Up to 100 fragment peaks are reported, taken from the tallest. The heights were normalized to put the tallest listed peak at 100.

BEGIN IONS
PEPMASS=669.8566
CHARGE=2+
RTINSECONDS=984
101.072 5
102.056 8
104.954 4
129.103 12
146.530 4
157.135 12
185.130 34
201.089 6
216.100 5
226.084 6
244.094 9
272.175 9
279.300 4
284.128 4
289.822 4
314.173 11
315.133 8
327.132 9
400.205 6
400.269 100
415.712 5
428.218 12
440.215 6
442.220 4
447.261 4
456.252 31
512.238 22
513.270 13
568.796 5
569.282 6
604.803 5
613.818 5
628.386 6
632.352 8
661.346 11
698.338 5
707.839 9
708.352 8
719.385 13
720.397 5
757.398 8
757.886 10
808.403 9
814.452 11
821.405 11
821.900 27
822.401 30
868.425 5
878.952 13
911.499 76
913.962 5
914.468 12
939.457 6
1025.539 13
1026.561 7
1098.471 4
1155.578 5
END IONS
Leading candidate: LAENPGEIDPRK, 99%
Molecular formula: C57H95N17O20
Monoisotopic mass: 1337.6939 Da
Protein: D-tagatose-1,6-bisphosphate aldolase subunit GatY (DEACI_0378, A0A8S0WVP0)
Taxon: Acididesulfobacillus acetoxydans
Peptide ends: one end was not made by the enzyme
Stretches of unproven order: L1-A2, G6-E7, I8-D9, P10-K12
Peak assignments: E immonium (102.056), y1-H2O (129.103), a2 (157.135), b2 (185.130), internal-AE (201.089), internal-EN-CO (216.100), internal-EN-H2O (226.084), internal-EN (244.094), internal-PGE (284.128), b3 (314.173), internal-AEN (315.133), y3 (400.269), b4 (428.218), y8(2+) (456.252), internal-PGEID (512.238), y9(2+) (513.270), y10-H2O(2+) (568.796), y10-NH3(2+) (569.282), y11-NH3(2+) (604.803), y5 (628.386), precursor-NH3(2+) (661.346), y7 (814.452), y8 (911.499), b9 (939.457), y9 (1025.539)

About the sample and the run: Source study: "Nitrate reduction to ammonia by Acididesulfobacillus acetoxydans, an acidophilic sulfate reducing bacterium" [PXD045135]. The sample was obtained from Acididesulfobacillus acetoxydans. Sample details: strain: DSM 29876; material: cells; medium: anoxic basal medium with glycerol and yeast extract; time: mid-exponential phase; treatment: sulfate as electron acceptor (20 mM sulfate). Proteolytic enzyme: trypsin. The measurements used Orbitrap Exploris 480 as the mass spectrometer and HCD for fragmentation.